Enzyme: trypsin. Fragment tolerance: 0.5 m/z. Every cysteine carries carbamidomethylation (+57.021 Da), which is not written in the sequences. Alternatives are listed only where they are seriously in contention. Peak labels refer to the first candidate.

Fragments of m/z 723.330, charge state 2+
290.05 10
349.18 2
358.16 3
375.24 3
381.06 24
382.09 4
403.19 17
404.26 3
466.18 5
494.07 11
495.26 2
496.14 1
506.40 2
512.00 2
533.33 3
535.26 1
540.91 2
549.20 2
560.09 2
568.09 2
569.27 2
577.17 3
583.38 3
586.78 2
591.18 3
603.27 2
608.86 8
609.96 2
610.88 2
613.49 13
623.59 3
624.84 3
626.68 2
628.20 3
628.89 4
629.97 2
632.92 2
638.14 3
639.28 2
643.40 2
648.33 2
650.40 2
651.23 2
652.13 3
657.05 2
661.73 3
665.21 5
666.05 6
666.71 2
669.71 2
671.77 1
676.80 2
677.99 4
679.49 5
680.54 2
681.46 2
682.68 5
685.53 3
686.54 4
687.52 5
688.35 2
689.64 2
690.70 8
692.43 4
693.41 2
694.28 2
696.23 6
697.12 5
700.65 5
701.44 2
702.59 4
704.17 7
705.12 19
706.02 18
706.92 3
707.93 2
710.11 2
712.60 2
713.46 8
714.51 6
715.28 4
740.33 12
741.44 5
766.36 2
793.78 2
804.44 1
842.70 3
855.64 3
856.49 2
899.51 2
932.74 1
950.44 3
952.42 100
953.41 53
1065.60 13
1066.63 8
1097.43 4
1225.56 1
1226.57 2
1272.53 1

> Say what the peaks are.
349.18 = y(3) +SSR | 740.33 = y(6) +PFF | 952.42 = y(8) +PD | 1065.60 = y(9) +L | 613.49 = y(10)^2 +C | 381.06 = b(3) +GYC | 494.07 = b(4) +L | 591.18 = b(5) +P | 950.44 = b(8) +DPF | 1097.43 = b(9) +F | 466.18 = a(4) | 382.09 = b(3) iso1 | 495.26 = b(4) iso1 | 741.44 = y(6) iso1 | 953.41 = y(8) iso1 | 1066.63 = y(9) iso1

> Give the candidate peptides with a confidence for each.
GYCLPDPFFSSR - almost certain